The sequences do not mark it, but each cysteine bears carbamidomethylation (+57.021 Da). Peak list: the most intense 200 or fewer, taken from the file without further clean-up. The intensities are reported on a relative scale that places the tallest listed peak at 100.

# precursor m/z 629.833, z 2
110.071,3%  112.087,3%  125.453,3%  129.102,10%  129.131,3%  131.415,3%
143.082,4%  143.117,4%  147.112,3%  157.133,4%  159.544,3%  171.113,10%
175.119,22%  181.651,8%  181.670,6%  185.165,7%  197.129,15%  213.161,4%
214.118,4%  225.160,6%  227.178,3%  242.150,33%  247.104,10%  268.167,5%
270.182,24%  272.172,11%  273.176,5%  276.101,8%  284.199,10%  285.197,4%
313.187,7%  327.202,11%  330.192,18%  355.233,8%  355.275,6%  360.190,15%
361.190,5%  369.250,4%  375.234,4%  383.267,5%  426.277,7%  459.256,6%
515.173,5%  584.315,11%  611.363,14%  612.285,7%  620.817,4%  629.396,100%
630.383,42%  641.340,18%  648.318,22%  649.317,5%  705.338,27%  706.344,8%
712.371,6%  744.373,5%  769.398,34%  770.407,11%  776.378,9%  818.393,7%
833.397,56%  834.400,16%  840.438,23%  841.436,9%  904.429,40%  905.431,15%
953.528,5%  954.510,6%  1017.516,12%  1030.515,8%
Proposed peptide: AAVLAGAGPAAM[Oxidation]SR, probability 0.99
Calculated monoisotopic mass: 1257.6500 Da | Intensity explained: 54% | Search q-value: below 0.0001 | Taxon: Mycobacterium tuberculosis | Order taken from the database: P9-S13
Interpreted peaks: 175.119 is y1, 648.318 is y6, 705.338 is y7, 776.378 is y8, 833.397 is y9, 904.429 is y10, 1017.516 is y11, 143.082 is b2, 242.150 is b3, 355.233 is b4, 426.277 is b5, 611.363 is b8, 584.315 is y6-CH4SO, 641.340 is y7-CH4SO, 712.371 is y8-CH4SO, 769.398 is y9-CH4SO, 840.438 is y10-CH4SO, 620.817 is parent-H2O++, 143.117 is int AV-CO, 171.113 is int AV, 185.165 is int VL-CO, 213.161 is int VL, 284.199 is int AVL, 313.187 is int LAGA, 112.087 is Imm-R-NH3, 649.317 is y6 13C, 706.344 is y7 13C, 770.407 is y9-CH4SO 13C, 834.400 is y9 13C, 841.436 is y10-CH4SO 13C, 905.431 is y10 13C

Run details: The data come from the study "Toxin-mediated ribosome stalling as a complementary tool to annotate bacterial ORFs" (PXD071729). Biological source: Mycobacterium tuberculosis H37Rv. The peptides come from proteins digested with trypsin. Which instrument? Orbitrap Eclipse.